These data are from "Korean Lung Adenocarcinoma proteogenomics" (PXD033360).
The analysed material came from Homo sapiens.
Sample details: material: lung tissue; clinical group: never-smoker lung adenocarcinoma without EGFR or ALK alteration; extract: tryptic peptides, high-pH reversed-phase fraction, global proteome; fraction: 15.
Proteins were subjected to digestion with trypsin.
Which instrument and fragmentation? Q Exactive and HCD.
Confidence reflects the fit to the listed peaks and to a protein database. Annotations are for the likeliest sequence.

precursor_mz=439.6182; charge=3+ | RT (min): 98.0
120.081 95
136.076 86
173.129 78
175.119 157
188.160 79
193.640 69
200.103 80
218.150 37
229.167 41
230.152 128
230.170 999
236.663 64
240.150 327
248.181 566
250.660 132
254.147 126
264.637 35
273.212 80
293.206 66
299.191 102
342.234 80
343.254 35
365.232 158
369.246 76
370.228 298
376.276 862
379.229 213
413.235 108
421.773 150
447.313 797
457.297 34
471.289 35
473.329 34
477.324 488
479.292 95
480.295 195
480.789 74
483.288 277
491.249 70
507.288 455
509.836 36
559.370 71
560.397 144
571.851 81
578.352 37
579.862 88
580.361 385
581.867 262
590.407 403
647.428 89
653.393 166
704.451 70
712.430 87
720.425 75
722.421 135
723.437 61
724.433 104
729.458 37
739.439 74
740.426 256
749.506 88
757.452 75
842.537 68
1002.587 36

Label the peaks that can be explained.
| m/z | ion |
|---|---|
| 376.276 | y1 +K[TMT6plex] |
| 447.313 | y2 +A |
| 560.397 | y3 +I |
| 647.428 | y4 +S |
| 704.451 | y5 +G |
| 193.640 | b1^2 +[TMT6plex]-R |
| 250.660 | b2^2 +N |
| 757.452 | b5 +LGS |
| 379.229 | b5^2 |
| 471.289 | b7^2 +IA |
| 483.288 | b2-NH3 |
| 653.393 | b4-NH3 |
| 739.439 | b5-H2O |
| 740.426 | b5-NH3 |
| 370.228 | b5-H2O^2 |
| 729.458 | a5 |
| 230.170 | intact tag |

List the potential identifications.
[TMT6plex]-RNLGSIAK[TMT6plex]
Estimated probability: 99%

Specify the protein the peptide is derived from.
Ras GTPase-activating-like protein IQGAP1 (IQGAP1, P46940), residues 1223 to 1230.